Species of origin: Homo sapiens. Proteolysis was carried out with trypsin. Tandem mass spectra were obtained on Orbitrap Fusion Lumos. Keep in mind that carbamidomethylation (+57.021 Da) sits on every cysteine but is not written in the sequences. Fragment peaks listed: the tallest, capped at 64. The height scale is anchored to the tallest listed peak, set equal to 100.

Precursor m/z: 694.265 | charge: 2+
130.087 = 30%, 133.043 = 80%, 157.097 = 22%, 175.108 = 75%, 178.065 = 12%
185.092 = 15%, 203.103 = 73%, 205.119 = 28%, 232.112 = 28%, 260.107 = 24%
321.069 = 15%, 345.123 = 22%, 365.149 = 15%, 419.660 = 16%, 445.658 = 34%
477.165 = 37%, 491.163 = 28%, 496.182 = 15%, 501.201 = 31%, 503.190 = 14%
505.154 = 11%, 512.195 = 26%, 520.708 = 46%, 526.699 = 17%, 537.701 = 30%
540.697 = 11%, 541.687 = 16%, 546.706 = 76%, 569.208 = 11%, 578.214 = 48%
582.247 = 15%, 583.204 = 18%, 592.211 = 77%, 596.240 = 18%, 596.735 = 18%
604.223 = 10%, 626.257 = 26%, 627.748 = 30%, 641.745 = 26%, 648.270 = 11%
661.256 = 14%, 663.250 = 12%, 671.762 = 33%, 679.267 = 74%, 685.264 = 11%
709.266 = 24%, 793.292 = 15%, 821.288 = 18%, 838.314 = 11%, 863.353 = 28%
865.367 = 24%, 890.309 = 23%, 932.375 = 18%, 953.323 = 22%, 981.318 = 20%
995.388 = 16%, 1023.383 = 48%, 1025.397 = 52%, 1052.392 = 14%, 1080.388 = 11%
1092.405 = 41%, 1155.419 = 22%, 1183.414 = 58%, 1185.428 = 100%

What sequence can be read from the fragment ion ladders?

The neutral mass is 1386.515 Da for the 2+ precursor at m/z 694.265.

Take water plus a proton (19.018) as the start and read the y series from the C-terminus:
y2 205.119: +186.101 = a gap that could be S + V
y3 365.149: +160.030 = C(+57.02)
y(n) 709.266: +344.117 = an unread stretch
y(n) 865.367: +156.101 = R
y(n) 1025.397: +160.030 = C(+57.02)
y(n) 1185.428: +160.031 = C(+57.02)
Spacing between the final y ion and MH+: 202.09 = a gap that could be A + M, or T + T

Reading the b ions from the N-terminus, with a proton (1.007) as the start:
b2 203.103: +202.096 = a gap that could be A + M, or T + T
b(n) 679.267: +476.164 = an unread stretch
b(n) 863.353: +184.086 = a gap that could be P + S
b(n) 1023.383: +160.030 = C(+57.02)
b(n) 1183.414: +160.031 = C(+57.02)
Difference between MH+ less water and the last b ion: 186.10 = a gap that could be W, or S + V

That gives (202.096 Da)CCR(184.086 Da)CC(186.101 Da); these steps do not settle the rest.

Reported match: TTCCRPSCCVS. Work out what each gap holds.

TT weighs 202.095, for the gap of 202.096.
PS weighs 184.085, for the gap of 184.086.
VS weighs 186.100, for the gap of 186.101.
Whole peptide: calculated 1386.515 Da, measured 1386.515.

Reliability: 99%
Peak labels:
205.119: y2
365.149: y3
709.266: y6
865.367: y7
1025.397: y8
1185.428: y9
203.103: b2
679.267: b5
863.353: b7
1023.383: b8
512.195: b8(2+)
1183.414: b9
592.211: b9(2+)
641.745: b10(2+)
185.092: b2-H2O
345.123: b3-H2O
505.154: b4-H2O
661.256: b5-H2O
503.190: b8-H2O(2+)
583.204: b9-H2O(2+)
175.108: a2
995.388: a8
1155.419: a9
685.264: prec-H2O(2+)
232.112: internal CV-CO
260.107: internal CV
321.069: internal CC
578.214: internal TCCR
604.223: internal PSCCV
133.043: Imm-C(cam)